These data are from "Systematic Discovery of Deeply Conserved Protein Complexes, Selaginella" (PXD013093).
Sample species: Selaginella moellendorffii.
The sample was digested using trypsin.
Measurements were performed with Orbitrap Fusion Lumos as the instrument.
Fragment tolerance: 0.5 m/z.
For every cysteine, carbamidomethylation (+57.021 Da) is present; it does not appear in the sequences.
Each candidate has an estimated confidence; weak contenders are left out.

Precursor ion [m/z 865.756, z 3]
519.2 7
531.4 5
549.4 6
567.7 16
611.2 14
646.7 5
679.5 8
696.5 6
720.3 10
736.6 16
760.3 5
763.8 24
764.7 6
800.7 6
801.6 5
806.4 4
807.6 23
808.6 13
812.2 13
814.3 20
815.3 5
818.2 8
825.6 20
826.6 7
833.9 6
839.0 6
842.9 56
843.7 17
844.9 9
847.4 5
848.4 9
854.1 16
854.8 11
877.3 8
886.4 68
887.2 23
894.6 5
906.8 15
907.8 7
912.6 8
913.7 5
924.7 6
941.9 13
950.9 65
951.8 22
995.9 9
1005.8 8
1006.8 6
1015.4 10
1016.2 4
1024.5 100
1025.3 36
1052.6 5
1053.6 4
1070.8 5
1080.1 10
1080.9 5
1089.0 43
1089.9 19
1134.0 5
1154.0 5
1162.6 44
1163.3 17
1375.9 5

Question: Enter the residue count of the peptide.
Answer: Residue count: 25.

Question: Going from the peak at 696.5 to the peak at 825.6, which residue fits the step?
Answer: The residue mass of glutamate (E) is 129.0, which matches the gap of 129.1.

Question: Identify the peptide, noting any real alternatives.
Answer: GSQFEFESGTSM[Oxidation]ASPHVTGVAALLR (almost certain, 99%)

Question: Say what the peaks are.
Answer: {"y8": 800.7, "y12^2": 611.2, "y13^2": 646.7, "y15^2": 763.8, "y16^2": 814.3, "y17^2": 842.9, "y18^2": 886.4, "y19^2": 950.9, "y20^2": 1024.5, "b6": 696.5, "b7": 825.6, "y14^2 or y21-H2O^3": 720.3, "y21^2 or b22-H2O^2": 1089.0, "b7 isotope": 826.6}

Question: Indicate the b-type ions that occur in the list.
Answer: b6 and b7.